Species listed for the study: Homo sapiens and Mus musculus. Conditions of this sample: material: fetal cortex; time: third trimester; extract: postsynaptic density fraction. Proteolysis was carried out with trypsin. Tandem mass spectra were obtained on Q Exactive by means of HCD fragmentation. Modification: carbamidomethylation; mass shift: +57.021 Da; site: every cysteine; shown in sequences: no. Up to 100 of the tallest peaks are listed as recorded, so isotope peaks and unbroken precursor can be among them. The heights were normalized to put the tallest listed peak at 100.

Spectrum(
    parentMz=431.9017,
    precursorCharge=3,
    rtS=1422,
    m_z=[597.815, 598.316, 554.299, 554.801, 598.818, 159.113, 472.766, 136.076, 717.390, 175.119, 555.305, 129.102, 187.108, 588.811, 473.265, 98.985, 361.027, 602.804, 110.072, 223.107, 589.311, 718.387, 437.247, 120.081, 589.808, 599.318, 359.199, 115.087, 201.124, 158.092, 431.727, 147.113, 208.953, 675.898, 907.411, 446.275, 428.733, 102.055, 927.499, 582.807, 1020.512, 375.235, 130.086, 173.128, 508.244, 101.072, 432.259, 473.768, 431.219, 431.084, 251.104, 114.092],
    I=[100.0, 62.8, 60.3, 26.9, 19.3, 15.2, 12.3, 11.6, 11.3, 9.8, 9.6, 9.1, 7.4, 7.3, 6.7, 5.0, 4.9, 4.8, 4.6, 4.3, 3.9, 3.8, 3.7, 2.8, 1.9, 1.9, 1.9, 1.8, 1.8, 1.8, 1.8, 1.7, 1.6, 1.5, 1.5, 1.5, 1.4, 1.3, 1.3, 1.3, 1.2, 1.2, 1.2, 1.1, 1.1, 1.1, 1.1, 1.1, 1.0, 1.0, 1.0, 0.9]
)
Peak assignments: y1 at 175.119, y3 at 375.235, y4 at 446.275, y7 at 717.390, y7^2 at 359.199, y8^2 at 437.247, y9^2 at 472.766, y10^2 at 554.299, y11^2 at 597.815, b2 at 187.108, y1-NH3 at 158.092, y8-NH3^2 at 428.733, y9-NH3 at 927.499, y11-H2O^2 at 588.811, a2 at 159.113, int(SI-CO) at 173.128, int(SI) at 201.124, int(SY-CO) at 223.107, int(SY) at 251.104, immonium Y at 136.076, y9^2 iso1 at 473.265, y9^2 iso2 at 473.768, y10^2 iso1 at 554.801, y10^2 iso2 at 555.305, y11-H2O^2 iso1 at 589.311, y11-H2O^2 iso2 at 589.808, y11^2 iso1 at 598.316, y11^2 iso2 at 598.818, y11^2 iso3 at 599.318, y7 iso1 at 718.387
Candidate: VSYARPSSASIR (firm)
Mods: none | Molecular formula: C55H92N18O18 | Observed mass: 1292.683 Da